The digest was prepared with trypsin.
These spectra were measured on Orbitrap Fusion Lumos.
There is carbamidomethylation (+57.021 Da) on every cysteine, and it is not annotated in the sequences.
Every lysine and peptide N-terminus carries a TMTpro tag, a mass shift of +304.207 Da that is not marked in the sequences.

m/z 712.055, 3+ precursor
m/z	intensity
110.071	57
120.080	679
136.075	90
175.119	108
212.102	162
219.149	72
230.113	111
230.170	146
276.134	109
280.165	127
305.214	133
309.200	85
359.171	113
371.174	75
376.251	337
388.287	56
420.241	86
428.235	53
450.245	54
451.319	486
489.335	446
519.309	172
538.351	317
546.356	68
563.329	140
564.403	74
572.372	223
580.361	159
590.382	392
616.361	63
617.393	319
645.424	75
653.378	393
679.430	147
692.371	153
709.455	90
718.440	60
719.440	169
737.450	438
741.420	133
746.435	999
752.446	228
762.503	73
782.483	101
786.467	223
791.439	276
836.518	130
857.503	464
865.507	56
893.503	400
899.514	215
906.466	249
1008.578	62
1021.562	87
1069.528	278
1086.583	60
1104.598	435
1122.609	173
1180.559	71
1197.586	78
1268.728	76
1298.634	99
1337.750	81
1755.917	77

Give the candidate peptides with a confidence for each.
AITFVTQYDVELFQR
Posterior probability: 99%

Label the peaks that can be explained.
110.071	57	unassigned
120.080	679	immonium F
136.075	90	immonium Y
175.119	108	y1
212.102	162	unassigned
219.149	72	unassigned
230.113	111	unassigned
230.170	146	unassigned
276.134	109	unassigned
280.165	127	unassigned
305.214	133	tag ion
309.200	85	unassigned
359.171	113	unassigned
371.174	75	unassigned
376.251	337	b1
388.287	56	unassigned
420.241	86	unassigned
428.235	53	unassigned
450.245	54	y3
451.319	486	unassigned
489.335	446	b2
519.309	172	unassigned
538.351	317	unassigned
546.356	68	unassigned
563.329	140	y4
564.403	74	unassigned
572.372	223	b3-H2O
580.361	159	unassigned
590.382	392	b3
616.361	63	unassigned
617.393	319	unassigned
645.424	75	unassigned
653.378	393	unassigned
679.430	147	unassigned
692.371	153	y5
709.455	90	a4
718.440	60	unassigned
719.440	169	b4-H2O
737.450	438	b4
741.420	133	unassigned
746.435	999	unassigned
752.446	228	unassigned
762.503	73	unassigned
782.483	101	unassigned
786.467	223	unassigned
791.439	276	y6
836.518	130	b5
857.503	464	unassigned
865.507	56	unassigned
893.503	400	unassigned
899.514	215	unassigned
906.466	249	y7
1008.578	62	unassigned
1021.562	87	unassigned
1069.528	278	y8
1086.583	60	unassigned
1104.598	435	unassigned
1122.609	173	unassigned
1180.559	71	y9-NH3
1197.586	78	y9
1268.728	76	unassigned
1298.634	99	y10
1337.750	81	unassigned
1755.917	77	unassigned
Apparently also in the isolation window: AIQEFQTLFVDSK [z=3] - 451.319 y1, 538.351 y2, 617.393 b3, 653.378 y3, 746.435 b4, 752.446 y4, 893.503 b5, 899.514 y5, 1021.562 b6, 1122.609 b7